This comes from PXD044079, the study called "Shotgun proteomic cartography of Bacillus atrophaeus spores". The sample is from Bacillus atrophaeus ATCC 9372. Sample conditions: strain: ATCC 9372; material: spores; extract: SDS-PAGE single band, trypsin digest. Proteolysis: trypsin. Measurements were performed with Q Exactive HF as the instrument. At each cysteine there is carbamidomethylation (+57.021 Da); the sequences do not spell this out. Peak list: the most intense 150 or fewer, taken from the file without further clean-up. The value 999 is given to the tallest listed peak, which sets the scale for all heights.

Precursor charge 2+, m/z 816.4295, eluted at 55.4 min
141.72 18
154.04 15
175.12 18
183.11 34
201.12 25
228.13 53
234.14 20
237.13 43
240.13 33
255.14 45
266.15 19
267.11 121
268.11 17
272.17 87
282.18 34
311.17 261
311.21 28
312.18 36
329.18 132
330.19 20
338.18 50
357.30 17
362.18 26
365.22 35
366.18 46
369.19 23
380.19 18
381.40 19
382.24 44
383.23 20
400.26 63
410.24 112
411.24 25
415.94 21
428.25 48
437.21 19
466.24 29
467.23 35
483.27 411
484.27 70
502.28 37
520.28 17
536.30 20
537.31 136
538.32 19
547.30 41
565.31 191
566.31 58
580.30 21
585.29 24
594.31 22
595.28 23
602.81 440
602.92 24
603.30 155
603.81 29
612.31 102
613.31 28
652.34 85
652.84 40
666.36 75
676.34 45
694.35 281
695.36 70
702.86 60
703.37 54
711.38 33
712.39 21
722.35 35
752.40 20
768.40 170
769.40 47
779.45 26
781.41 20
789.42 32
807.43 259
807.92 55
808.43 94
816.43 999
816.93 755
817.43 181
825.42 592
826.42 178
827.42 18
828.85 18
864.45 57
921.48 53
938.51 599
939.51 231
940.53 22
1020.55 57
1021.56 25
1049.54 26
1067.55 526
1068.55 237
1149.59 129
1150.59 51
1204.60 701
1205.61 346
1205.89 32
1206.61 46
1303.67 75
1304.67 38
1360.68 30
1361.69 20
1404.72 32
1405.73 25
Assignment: AGVTVHELGGVEPNPR (prob. 99%)
Modifications: none; Molecular formula: C70H114N22O23; Calculated monoisotopic mass: 1630.8427 Da; Error: +1.1 ppm; Matched intensity: 93%; Bonds covered: 13 of 15; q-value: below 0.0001; Protein's organism: Bacillus atrophaeus
Ion assignments:
- 175.12: y1
- 272.17: y2
- 483.27: y4
- 612.31: y5
- 711.38: y6
- 768.40: y7
- 825.42: y8
- 938.51: y9
- 1067.55: y10
- 1204.60: y11
- 602.81: y11 2+
- 1303.67: y12
- 652.34: y12 2+
- 1404.72: y13
- 702.86: y13 2+
- 752.40: y14 2+
- 228.13: b3
- 329.18: b4
- 428.25: b5
- 565.31: b6
- 694.35: b7
- 807.43: b8
- 864.45: b9
- 921.48: b10
- 1020.55: b11
- 1149.59: b12
- 1360.68: b14
- 255.14: y2-NH3
- 369.19: y3-NH3
- 466.24: y4-NH3
- 595.28: y5-NH3
- 1049.54: y10-H2O
- 311.17: b4-H2O
- 410.24: b5-H2O
- 547.30: b6-H2O
- 676.34: b7-H2O
- 789.42: b8-H2O
- 400.26: a5
- 537.31: a6
- 666.36: a7
- 807.92: p-NH3 2+
- 816.43: p 2+
- 183.11: VT-H2O internal
- 201.12: VT internal
- 237.13: VH internal
- 267.11: HE internal
- 338.18: TVH internal
- 362.18: HEL-H2O internal
- 366.18: VHE internal
- 380.19: HEL internal
- 312.18: b4-H2O isotope
- 330.19: b4 isotope
- 411.24: b5-H2O isotope
- 484.27: y4 isotope
- 538.32: a6 isotope
- 566.31: b6 isotope
- 603.30: y11 2+ isotope
- 603.81: y11 2+ 2nd isotope
- 613.31: y5 isotope
- 652.84: y12 2+ isotope
- 695.36: b7 isotope
- 703.37: y13 2+ isotope
- 769.40: y7 isotope
- 808.43: b8 isotope
- 816.93: p 2+ isotope
- 817.43: p 2+ 2nd isotope
- 826.42: y8 isotope
- 827.42: y8 2nd isotope
- 939.51: y9 isotope
- 1021.56: b11 isotope
- 1068.55: y10 isotope
- 1150.59: b12 isotope
- 1205.61: y11 isotope
- 1206.61: y11 2nd isotope
- 1304.67: y12 isotope
- 1361.69: b14 isotope
- 1405.73: y13 isotope